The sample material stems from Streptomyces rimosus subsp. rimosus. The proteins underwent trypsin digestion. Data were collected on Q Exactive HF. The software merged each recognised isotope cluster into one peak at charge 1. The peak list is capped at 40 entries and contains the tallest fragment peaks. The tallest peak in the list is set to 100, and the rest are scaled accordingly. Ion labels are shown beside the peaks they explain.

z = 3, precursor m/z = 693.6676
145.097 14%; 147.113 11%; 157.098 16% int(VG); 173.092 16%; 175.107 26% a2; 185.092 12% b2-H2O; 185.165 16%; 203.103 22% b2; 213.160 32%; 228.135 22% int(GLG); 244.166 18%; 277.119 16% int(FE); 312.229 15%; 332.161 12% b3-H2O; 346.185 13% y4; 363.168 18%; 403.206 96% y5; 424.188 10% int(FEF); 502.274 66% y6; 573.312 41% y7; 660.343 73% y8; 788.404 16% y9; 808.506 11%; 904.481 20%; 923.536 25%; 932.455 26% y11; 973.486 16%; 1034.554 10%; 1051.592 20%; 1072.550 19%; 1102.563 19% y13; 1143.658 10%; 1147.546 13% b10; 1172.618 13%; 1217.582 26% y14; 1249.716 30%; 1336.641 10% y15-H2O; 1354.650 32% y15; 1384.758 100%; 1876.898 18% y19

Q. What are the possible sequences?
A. {"TTFEFVHDGLGSQSAVGGGGR": "near certain, 99%"}

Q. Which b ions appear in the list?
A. b2 and b10.

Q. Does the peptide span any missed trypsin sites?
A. There are none.